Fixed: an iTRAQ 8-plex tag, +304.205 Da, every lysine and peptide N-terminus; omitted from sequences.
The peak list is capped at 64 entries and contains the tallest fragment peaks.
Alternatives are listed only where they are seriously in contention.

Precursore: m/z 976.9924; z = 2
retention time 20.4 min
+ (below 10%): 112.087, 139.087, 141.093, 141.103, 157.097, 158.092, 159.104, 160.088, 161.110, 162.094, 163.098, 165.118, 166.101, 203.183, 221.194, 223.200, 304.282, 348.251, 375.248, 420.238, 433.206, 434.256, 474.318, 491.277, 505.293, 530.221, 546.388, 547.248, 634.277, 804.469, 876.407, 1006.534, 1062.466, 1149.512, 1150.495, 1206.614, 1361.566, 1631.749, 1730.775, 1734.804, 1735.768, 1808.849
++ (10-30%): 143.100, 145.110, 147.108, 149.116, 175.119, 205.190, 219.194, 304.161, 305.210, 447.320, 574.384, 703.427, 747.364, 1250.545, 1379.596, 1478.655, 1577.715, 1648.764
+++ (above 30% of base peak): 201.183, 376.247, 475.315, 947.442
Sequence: AVVETSDAELSNEER (confidence 0.99)
Monoisotopic mass: 1951.9641 Da
Mass error: +3.1 ppm
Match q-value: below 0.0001
Protein: Tyrosine 3-monooxygenase/tryptophan 5-monooxygenase activation protein, beta polypeptide like (A0A3Q1F606)
Location: 31-45
Assigned peaks: 112.087 -> Imm-R-NH3, 158.092 -> y1-NH3, 175.119 -> y1, 304.161 -> y2, 305.210 -> whole tag, 348.251 -> a1, 376.247 -> b1, 433.206 -> y3, 447.320 -> a2, 475.315 -> b2, 530.221 -> y4-NH3, 546.388 -> a3, 547.248 -> y4, 574.384 -> b3, 634.277 -> y5, 703.427 -> b4, 747.364 -> y6, 804.469 -> b5, 876.407 -> y7, 947.442 -> y8, 1006.534 -> b7, 1062.466 -> y9, 1149.512 -> y10, 1206.614 -> b9, 1250.545 -> y11, 1361.566 -> y12-H2O, 1379.596 -> y12, 1478.655 -> y13, 1577.715 -> y14

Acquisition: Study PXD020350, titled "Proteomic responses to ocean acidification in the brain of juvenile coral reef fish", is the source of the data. The analysed material came from Acanthochromis polyacanthus. Sample conditions: material: whole brain; time: juvenile, 5 weeks old; extract: protein, tryptic peptides, SCX fractionated; mixed channels: control and elevated CO2 (short-term, long-term, inter-generational) for sensitive and tolerant parental phenotypes. Digestion enzyme: trypsin. The instrument used was Q Exactive HF.